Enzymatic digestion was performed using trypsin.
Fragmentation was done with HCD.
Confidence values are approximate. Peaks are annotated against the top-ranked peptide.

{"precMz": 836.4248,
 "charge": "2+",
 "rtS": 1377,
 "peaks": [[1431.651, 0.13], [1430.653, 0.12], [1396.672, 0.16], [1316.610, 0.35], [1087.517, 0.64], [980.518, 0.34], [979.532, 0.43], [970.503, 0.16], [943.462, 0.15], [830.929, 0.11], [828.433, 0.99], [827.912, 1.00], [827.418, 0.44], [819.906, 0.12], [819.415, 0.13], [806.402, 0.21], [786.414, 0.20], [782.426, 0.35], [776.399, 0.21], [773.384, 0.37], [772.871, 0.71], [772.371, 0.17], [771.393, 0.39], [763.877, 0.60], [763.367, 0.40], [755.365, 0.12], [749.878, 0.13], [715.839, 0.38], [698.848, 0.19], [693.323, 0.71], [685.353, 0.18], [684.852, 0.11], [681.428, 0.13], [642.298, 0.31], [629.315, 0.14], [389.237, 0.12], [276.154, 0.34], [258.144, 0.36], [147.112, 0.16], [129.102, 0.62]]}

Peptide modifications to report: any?
Yes, carbamidomethylation on C12.

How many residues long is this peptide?
15 amino acid residues.

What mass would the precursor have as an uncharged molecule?
Computed: 1670.835 Da. Method: (m/z − 1.00728) × 2.

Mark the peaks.
* 147.11 = y1
* 276.15 = y2
* 389.24 = y3
* 693.32 = y6
* 806.40 = y7
* 943.46 = y8
* 1087.52 = y10
* 1316.61 = y12
* 1430.65 = y13
* 715.84 = y13^2
* 772.37 = y14^2
* 979.53 = b9
* 642.30 = b12^2
* 1396.67 = b13
* 698.85 = b13^2
* 763.37 = b14^2
* 129.10 = y1-18
* 258.14 = y2-18
* 763.88 = y14-17^2
* 827.42 = prec-18^2
* 827.91 = prec-17^2
* 1431.65 = y13 13C

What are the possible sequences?
KLNTQGSHLGSC[Carbamidomethyl]IEK [0.99]

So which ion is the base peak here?
mz=827.912; ion=prec-17^2; description=the whole peptide after loss of ammonia

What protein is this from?
SH3 domain-binding protein 5-like (SH3BP5L, Q7L8J4), residues 98 to 112.

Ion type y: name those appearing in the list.
y1, y2, y3, y6, y7, y8, y10, y12, y13 and y14.